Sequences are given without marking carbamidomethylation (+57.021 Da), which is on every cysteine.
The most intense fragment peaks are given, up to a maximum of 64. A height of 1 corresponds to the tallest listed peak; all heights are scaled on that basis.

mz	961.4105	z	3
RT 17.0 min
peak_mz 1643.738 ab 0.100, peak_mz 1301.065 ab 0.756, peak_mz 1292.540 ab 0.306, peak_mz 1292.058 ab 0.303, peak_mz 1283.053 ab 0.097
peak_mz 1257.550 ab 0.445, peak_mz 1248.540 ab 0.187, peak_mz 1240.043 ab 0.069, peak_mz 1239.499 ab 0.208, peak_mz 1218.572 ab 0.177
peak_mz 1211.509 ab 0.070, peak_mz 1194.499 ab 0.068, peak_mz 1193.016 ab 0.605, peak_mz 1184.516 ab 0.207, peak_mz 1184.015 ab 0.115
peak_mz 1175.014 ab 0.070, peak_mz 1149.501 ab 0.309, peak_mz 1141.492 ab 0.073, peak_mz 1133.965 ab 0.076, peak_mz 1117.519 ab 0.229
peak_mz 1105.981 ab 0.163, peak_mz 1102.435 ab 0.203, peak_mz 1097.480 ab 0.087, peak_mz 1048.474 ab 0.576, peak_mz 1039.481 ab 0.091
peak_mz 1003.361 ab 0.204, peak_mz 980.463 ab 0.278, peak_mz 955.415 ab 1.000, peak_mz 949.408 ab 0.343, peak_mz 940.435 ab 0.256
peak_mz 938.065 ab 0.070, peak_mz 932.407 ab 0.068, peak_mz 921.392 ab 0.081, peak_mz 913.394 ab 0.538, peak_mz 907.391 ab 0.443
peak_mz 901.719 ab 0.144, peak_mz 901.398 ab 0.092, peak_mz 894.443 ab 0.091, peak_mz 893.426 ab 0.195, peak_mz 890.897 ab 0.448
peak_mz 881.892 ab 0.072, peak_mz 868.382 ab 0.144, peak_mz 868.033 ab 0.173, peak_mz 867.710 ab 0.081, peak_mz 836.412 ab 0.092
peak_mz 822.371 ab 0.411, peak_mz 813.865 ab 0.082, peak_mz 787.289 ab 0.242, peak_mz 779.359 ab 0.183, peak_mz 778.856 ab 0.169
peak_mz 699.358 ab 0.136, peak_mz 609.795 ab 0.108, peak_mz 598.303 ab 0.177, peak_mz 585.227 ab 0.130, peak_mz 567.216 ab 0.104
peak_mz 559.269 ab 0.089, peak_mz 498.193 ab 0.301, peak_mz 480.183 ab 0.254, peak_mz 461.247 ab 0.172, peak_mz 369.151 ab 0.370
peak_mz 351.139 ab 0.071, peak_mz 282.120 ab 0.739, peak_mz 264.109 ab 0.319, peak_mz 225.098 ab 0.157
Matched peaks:
* 461.247 = y4
* 598.303 = y5
* 699.358 = y6
* 836.412 = y7
* 893.426 = y8
* 980.463 = y9
* 1117.519 = y10
* 559.269 = y10 2+
* 1218.572 = y11
* 609.795 = y11 2+
* 778.856 = y15 2+
* 1643.738 = y16
* 822.371 = y16 2+
* 890.897 = y17 2+
* 940.435 = y18 2+
* 1048.474 = y20 2+
* 1105.981 = y21 2+
* 1149.501 = y22 2+
* 1193.016 = y23 2+
* 1257.550 = y24 2+
* 1301.065 = y25 2+
* 867.710 = y25 3+
* 913.394 = y26 3+
* 932.407 = y27 3+
* 282.120 = b3
* 369.151 = b4
* 498.193 = b5
* 585.227 = b6
* 787.289 = b8
* 1003.361 = b10
* 1102.435 = b11
* 1239.499 = b12
* 1211.509 = b24 2+
* 813.865 = y16-NH3 2+
* 881.892 = y17-H2O 2+
* 1039.481 = y20-H2O 2+
* 1097.480 = y21-NH3 2+
* 1184.015 = y23-H2O 2+
* 1184.516 = y23-NH3 2+
* 1248.540 = y24-H2O 2+
* 1292.058 = y25-H2O 2+
* 1292.540 = y25-NH3 2+
* 264.109 = b3-H2O
* 351.139 = b4-H2O
* 480.183 = b5-H2O
* 567.216 = b6-H2O
* 1133.965 = b23-H2O 2+
* 955.415 = prec-H2O 3+
* 225.098 = internal-HS
* 779.359 = y15 2+ isotope
Sequence: SGHSESSDSEVHSGGSHTHSGHTHSQAR
ID confidence: 99%
Other possibilities: none
PTMs: none
Calculated mass: 2881.2108 Da
Cleavages seen: 20 of 27
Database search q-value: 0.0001
Source protein: Filaggrin-2 (FLG2, Q5D862)
Protein positions: 1878-1905
Species: Homo sapiens
Measured neutral mass: 2881.210 Da
Residues whose order the peaks leave open: S9-E10, G14-H17, S25-R28

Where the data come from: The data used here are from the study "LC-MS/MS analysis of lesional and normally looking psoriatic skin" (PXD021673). The sample was obtained from Homo sapiens. Punch biopsies homogenised in liquid nitrogen, SDC lysis with TCEP/chloroacetamide, trypsin digestion, SDB-RPS StageTip cleanup; nano-LC on C18 column (55 min gradient), Q Exactive Plus DDA with HCD, label-free MaxQuant quantification. The digestion used trypsin. Fragmentation | HCD.